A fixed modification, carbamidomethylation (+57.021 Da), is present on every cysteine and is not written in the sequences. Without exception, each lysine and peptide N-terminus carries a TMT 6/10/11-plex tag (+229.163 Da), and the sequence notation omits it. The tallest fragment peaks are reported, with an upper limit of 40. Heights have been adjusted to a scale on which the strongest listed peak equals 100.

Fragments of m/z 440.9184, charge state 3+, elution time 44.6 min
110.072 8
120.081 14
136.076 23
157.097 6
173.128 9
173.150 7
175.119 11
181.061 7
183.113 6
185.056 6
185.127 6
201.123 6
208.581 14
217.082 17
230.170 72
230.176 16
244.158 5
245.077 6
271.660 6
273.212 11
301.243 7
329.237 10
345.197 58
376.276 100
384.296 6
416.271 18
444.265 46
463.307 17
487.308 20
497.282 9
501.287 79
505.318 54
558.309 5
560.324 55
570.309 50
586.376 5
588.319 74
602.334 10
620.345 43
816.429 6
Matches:
  DVGSLDEK [99%]
Modifications: only the fixed ones; Chemical formula: C51[13C]8H99N11[15N]2O20; Calculated mass: 1319.7338 Da; Intensity explained: 80%; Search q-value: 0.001; Protein match: Protein S100-A13 (S100A13, Q99584); Protein positions: 52-59; Observed mass: 1319.733 Da
Fragment annotation:
376.28  y1
505.32  y2
620.35  y3
345.20  b1
444.27  b2
501.29  b3
588.32  b4
816.43  b6
487.31  y2-18
244.16  y2-18^2
602.33  y3-18
570.31  b4-18
416.27  a2
560.32  a4
157.10  int. VG
173.13  int. SL-28
183.11  int. SL-18
201.12  int. SL
217.08  int. DE-28
245.08  int. DE
230.17  cleaved tag

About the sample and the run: Organism: Homo sapiens. Proteins were subjected to digestion with trypsin. Recorded with HCD fragmentation (instrument: Q Exactive HF).